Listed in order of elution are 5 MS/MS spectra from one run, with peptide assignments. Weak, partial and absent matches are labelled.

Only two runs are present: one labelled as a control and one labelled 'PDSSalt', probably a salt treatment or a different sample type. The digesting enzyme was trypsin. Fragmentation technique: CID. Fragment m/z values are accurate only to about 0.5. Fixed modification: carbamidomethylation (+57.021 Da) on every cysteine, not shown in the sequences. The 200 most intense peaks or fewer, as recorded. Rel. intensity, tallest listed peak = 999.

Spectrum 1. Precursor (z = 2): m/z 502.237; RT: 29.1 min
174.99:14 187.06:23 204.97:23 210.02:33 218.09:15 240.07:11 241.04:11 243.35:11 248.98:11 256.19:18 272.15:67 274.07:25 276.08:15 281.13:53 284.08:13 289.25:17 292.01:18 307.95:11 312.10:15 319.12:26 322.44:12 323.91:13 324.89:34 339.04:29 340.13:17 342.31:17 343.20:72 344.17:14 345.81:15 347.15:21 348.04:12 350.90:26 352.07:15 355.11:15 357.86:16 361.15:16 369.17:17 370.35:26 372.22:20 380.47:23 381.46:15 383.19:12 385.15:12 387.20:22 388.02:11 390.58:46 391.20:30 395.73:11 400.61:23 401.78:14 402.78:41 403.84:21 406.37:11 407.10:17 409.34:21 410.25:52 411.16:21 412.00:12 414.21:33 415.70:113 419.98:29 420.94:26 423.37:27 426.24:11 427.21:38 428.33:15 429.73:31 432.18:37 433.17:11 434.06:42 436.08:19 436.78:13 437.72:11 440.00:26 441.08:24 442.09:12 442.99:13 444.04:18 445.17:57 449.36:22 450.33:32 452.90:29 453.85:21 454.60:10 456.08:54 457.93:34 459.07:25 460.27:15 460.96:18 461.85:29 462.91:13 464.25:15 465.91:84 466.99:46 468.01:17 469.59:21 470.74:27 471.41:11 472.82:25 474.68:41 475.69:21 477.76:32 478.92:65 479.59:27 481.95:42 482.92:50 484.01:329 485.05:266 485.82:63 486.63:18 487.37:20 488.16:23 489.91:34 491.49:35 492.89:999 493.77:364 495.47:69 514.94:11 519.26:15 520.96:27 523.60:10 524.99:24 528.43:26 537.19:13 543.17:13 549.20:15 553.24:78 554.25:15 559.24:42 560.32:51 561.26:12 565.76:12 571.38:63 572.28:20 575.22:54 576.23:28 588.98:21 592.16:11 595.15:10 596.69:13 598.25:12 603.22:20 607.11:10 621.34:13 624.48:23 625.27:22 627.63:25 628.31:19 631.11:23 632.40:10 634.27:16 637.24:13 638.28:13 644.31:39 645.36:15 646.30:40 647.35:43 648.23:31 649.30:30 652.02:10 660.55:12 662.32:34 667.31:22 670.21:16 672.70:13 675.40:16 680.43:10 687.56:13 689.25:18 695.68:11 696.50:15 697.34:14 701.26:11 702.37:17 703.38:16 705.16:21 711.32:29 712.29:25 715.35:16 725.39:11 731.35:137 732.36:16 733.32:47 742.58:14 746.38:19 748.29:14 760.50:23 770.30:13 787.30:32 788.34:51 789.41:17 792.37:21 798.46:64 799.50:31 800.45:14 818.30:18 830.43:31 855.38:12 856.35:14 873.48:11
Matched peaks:
  187.06 b2-H2O+
  274.07 b3-H2O+
  319.12 y3+
  432.18 b5-H2O+
  433.17 b5-H2O+ isotope
  465.91 y4+
  492.89 parent-H2O++
  553.24 y5+
  554.25 y5+ isotope
  711.32 y7+
Ranking:
1. FGSSASFGSR at M+1 (likely)

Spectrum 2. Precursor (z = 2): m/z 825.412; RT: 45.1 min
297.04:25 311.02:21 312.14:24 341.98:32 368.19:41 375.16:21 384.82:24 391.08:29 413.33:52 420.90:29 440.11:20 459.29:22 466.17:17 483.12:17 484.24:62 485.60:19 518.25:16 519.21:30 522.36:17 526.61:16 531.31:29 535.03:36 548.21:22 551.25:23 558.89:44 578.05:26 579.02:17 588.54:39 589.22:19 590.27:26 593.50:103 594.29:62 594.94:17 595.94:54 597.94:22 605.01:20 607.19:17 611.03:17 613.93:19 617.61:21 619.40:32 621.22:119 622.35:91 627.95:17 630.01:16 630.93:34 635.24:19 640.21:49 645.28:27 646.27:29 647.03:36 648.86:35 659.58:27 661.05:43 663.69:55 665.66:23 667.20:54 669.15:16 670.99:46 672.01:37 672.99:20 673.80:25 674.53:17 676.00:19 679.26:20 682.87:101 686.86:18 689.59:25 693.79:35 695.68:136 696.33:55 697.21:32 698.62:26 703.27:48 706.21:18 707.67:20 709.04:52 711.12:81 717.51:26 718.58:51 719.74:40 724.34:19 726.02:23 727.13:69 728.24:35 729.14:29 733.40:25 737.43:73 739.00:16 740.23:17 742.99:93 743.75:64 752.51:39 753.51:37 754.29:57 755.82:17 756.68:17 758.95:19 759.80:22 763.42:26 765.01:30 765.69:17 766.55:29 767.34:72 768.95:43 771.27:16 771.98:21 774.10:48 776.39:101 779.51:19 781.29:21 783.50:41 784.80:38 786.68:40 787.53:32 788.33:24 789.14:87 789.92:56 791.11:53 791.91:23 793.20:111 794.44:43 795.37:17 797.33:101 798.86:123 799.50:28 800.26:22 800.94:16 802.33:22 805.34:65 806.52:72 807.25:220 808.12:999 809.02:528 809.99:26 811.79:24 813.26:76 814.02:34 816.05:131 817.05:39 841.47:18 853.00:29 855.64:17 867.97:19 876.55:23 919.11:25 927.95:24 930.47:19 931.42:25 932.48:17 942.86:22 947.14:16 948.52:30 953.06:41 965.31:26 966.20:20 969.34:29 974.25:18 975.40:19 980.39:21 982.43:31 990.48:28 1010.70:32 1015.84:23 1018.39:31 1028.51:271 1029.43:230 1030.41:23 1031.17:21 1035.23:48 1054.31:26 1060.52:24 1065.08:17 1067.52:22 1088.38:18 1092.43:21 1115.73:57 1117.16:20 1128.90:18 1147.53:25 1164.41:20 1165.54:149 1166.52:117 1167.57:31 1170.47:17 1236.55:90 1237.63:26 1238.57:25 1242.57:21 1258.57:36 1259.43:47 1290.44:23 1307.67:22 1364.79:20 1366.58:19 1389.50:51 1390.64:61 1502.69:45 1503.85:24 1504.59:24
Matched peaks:
  484.24 b7+
  621.22 b8+
  682.87 y12++
  742.99 b15-H2O++
  816.05 parent-H2O++
  931.42 y7+
  932.48 y7+ isotope
  982.43 b11+
  1028.51 y8+
  1147.53 y9-H2O+
  1165.54 y9+
  1166.52 y9+ isotope
  1236.55 y10+
  1237.63 y10+ isotope
  1258.57 b13+
  1307.67 y11+
  1389.50 b14+
  1502.69 b15+
  1503.85 b15+ isotope
Ranking:
1. AAAAGAAHPTYFEMIK at M+1 (near certain)

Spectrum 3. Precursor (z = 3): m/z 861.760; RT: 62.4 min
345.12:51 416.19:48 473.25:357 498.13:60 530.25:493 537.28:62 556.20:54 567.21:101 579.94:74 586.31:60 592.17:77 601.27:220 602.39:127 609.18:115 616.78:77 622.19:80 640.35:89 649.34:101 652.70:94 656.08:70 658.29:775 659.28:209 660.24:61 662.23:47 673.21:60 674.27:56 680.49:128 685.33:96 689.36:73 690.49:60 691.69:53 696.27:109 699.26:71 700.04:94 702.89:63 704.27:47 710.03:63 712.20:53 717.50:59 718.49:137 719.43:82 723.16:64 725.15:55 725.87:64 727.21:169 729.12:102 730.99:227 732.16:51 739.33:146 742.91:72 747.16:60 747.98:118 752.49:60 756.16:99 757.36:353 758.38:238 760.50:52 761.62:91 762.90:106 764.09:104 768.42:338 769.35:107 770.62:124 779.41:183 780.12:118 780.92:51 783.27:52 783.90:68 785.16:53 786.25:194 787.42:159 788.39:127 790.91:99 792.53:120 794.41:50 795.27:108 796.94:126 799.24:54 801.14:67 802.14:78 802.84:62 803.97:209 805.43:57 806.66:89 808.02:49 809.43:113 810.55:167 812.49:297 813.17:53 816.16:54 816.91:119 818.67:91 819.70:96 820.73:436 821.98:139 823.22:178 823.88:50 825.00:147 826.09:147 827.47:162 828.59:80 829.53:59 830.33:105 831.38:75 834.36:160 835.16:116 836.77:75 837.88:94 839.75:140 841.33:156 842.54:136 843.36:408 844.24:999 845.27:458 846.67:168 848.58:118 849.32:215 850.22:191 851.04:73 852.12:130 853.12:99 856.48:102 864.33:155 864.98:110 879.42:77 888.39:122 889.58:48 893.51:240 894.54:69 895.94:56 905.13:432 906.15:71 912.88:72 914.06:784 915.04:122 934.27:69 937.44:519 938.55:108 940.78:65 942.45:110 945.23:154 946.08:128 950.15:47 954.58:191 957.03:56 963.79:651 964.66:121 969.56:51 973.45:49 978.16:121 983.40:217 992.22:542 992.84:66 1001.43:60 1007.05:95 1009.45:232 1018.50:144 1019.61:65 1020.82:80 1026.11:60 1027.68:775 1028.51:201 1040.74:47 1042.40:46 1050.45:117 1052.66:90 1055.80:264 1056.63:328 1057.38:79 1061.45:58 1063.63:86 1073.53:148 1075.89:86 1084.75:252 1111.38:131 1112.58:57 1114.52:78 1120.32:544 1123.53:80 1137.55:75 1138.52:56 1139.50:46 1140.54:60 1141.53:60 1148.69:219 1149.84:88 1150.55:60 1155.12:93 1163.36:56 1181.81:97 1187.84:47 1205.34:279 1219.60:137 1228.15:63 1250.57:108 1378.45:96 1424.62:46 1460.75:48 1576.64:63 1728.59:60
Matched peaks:
  345.12 y3+
  416.19 y4+
  473.25 y5+
  530.25 y6+
  601.27 y7+
  609.18 b6-H2O+
  640.35 b12++ or y8-H2O+
  658.29 y8+
  659.28 y8+ isotope
  739.33 y9-H2O+
  757.36 y9+
  779.41 b14++
  827.47 b8+
  828.59 b8+ isotope
  856.48 y10+
  864.33 b16++
  905.13 b17-H2O++
  914.06 b17++
  937.44 y11-H2O+
  938.55 y11-H2O+ isotope
  963.79 b18++
  992.22 b19++
  1027.68 b20++
  1084.75 b22++
  1120.32 b23++
  1141.53 y13+
  1148.69 b24++
  1205.34 b25++
Ranking:
1. STTSSYTVVDHTYDAVVVGAGGAGLR (very likely)

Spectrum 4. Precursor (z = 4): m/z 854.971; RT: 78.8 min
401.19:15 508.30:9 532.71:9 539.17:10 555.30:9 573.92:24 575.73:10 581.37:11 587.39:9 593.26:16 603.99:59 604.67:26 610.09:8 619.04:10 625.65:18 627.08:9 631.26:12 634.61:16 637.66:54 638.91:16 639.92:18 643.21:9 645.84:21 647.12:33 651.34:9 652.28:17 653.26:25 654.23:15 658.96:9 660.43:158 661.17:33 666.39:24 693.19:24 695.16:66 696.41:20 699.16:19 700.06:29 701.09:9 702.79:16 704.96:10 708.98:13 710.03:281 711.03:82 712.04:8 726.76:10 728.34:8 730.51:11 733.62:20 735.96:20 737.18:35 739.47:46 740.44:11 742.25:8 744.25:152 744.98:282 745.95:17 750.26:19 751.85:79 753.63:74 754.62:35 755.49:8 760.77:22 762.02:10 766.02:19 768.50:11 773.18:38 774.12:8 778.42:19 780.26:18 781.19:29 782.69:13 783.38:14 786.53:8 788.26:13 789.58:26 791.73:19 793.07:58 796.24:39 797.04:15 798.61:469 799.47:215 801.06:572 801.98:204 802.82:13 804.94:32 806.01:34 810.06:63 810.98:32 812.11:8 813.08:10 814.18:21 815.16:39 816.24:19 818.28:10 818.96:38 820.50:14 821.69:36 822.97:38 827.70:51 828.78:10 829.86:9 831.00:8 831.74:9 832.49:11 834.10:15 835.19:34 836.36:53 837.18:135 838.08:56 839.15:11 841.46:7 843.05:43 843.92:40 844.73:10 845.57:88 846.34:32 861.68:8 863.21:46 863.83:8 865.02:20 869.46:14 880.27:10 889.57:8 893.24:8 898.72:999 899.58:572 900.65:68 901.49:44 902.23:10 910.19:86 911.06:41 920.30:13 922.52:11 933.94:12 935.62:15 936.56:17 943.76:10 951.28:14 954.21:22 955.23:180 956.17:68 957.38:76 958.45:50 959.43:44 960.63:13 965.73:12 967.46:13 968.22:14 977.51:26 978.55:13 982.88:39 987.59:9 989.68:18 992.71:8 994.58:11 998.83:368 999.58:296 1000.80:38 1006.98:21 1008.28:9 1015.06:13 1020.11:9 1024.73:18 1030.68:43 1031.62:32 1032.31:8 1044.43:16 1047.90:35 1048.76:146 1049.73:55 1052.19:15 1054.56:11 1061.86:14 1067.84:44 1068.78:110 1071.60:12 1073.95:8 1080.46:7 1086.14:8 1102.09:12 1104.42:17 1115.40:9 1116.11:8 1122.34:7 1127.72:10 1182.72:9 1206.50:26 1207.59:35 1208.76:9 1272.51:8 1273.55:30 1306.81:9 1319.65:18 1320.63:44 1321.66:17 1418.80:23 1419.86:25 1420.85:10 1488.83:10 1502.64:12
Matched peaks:
  710.03 b14++
  798.61 y16++
  801.06 b16-H2O++
  845.57 b17++
  898.72 y18++
  910.19 b18++
  955.23 y19++
  998.83 y20++
  1206.50 b12+
  1418.80 b14+
  1419.86 b14+ isotope
Ranking:
1. IVLAASGVDHNELVSIAEPLLSDIPTATGTGKPK at M+3 (near certain)

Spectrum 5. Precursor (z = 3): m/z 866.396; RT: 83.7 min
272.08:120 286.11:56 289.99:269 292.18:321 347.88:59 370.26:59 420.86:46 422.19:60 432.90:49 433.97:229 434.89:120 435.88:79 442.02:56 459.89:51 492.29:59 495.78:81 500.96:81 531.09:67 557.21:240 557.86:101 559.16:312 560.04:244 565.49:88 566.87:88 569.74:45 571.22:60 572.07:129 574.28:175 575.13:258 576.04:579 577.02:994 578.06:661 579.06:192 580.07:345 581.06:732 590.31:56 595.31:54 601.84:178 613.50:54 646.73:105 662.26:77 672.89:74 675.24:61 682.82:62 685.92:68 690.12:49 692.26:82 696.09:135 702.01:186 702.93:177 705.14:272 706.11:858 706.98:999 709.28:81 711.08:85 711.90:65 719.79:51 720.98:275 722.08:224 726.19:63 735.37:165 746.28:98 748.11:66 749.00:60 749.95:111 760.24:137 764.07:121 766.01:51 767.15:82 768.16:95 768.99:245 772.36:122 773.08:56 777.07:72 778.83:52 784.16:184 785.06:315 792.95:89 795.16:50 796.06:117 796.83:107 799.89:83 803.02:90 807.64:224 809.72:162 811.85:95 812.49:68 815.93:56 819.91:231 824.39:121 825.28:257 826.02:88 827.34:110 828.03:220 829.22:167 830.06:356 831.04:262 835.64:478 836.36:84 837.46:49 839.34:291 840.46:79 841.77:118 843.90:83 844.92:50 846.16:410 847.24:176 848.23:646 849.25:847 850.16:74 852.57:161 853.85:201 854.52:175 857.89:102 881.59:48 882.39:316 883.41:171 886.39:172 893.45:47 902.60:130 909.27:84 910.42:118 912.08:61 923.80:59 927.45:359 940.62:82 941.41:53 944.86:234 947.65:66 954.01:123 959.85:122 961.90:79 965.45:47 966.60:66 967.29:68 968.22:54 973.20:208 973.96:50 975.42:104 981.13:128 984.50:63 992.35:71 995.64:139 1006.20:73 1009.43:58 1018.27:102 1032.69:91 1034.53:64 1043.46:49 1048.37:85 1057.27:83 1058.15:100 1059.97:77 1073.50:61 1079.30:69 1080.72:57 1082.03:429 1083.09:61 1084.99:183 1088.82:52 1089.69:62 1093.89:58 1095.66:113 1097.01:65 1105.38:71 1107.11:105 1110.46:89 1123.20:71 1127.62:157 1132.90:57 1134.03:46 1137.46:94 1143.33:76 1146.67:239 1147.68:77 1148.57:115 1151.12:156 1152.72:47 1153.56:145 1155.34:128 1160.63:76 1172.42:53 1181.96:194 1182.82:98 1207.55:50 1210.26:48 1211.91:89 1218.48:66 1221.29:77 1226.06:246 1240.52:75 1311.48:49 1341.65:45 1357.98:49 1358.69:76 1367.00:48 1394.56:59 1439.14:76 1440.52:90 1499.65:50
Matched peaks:
  662.26 y6+
  692.26 b7-NH3+
  702.01 y12++
  709.28 b7+
  825.28 y7+
  835.64 y15++
  839.34 b8-NH3+
  840.46 b8-NH3+ isotope
  857.89 b16++
  882.39 y8+
  883.41 y8+ isotope
  886.39 b17++
  927.45 b9+
  984.50 b10+
  995.64 y9+
  1018.27 y18++
  1032.69 b19++
  1082.03 b20++
  1110.46 y10+
  1146.67 b21++
  1181.96 b22++ or y22-H2O++
Ranking:
1. TNSDGSFFAGPLYEDIGYEVEASK at M+1 (very likely)